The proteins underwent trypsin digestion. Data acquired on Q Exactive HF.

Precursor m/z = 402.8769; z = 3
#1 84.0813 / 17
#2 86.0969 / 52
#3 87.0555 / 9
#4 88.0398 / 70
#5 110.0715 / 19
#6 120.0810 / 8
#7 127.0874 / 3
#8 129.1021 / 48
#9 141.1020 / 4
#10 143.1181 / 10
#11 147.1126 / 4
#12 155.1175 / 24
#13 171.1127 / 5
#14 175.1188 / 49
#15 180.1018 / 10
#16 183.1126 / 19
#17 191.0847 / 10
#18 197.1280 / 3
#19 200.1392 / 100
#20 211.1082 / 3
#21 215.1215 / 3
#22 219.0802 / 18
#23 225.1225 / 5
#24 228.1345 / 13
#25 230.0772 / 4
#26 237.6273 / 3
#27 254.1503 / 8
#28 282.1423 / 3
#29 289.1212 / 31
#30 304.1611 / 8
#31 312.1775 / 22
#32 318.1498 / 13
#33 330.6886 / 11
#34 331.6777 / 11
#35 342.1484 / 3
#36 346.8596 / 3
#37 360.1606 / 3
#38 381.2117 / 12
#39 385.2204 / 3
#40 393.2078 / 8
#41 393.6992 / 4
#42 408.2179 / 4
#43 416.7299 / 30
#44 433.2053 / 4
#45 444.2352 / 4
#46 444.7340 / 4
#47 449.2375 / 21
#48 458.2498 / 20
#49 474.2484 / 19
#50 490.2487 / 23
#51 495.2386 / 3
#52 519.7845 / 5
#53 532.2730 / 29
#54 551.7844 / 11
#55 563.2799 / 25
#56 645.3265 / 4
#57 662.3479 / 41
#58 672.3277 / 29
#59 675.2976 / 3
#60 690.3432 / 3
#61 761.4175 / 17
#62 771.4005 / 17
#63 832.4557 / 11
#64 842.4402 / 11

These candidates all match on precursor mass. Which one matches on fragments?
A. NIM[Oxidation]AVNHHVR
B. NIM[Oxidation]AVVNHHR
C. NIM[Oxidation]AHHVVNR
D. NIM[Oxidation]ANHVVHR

Result: B, NIM[Oxidation]AVVNHHR. Matched ions (b and y): 9 for A, 14 for B, 7 for C and 8 for D.

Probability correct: 99%
What each peak is: 200.1392 is a2 | 86.0969 is Imm-L/I | 175.1188 is y1 | 662.3479 is y5 | 416.7299 is y7++ | 563.2799 is y4 | 490.2487 is y8++ | 312.1775 is y2 | 449.2375 is y3 | 458.2498 is y8-CH4SO++ | 110.0715 is Imm-H | 219.0802 is internal M[Oxidation]A | 761.4175 is y6 | 318.1498 is internal M[Oxidation]AV | 228.1345 is b2 | 381.2117 is y6++ | 331.6777 is y5++ | 832.4557 is y7 | 143.1181 is internal AV-CO | 191.0847 is internal M[Oxidation]A-CO | 87.0555 is a1 | 225.1225 is y3++ | 171.1127 is internal AV | 408.2179 is y7-NH3++ | 645.3265 is y5-NH3 | 282.1423 is y4++ | 211.1082 is b2-NH3